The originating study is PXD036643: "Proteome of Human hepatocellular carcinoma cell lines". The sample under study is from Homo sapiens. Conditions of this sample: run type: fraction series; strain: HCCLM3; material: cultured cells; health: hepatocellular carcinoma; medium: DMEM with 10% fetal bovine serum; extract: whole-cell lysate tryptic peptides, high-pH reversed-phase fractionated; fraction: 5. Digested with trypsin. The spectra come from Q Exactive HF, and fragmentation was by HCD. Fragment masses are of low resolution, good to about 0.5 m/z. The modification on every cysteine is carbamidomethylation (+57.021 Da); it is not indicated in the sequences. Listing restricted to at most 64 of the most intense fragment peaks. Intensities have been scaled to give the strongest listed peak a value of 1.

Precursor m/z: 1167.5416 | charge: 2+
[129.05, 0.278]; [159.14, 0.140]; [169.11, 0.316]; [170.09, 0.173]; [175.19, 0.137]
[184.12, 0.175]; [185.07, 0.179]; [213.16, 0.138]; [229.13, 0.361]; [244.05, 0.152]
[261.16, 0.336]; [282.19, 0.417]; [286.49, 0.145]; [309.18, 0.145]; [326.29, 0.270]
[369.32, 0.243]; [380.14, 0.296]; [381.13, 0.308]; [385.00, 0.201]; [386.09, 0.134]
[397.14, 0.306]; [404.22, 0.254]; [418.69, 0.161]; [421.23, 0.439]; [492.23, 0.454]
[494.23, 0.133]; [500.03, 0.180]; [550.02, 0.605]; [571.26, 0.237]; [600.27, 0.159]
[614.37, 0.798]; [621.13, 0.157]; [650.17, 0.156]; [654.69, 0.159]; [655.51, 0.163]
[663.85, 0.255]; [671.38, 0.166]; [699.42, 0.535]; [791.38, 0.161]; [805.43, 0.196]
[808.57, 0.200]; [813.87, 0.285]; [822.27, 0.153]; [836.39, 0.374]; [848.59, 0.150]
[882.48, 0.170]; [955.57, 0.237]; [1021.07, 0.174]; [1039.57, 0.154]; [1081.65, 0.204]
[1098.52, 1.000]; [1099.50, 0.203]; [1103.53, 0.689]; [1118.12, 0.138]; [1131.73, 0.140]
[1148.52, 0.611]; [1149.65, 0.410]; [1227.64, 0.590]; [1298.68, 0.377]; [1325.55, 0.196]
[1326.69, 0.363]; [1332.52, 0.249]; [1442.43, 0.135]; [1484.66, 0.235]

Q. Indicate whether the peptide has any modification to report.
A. None.

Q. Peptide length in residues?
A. Number of residues: 19.

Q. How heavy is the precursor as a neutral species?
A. 2333.069 Da = 2 × (m/z − 1.00728).

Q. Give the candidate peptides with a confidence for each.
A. RVLMAQHFDEVWNSEACNK (confidence 99%)

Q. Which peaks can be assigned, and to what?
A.
ion	m/z
a1 or y1-18	129.05
immonium W	159.14
y2-17	244.05
y2	261.16
b3	369.32
y3-17	404.22
y3	421.23
y4	492.23
b9(2+)	550.02
b5	571.26
b10(2+)	614.37
y5	621.13
b11(2+)	663.85
a6	671.38
b6	699.42
a7	808.57
b13(2+)	813.87
y7	822.27
b7	836.39
y14(2+)	882.48
a8	955.57
b9	1098.52
b9 M+1	1099.50
b10	1227.64
b11	1326.69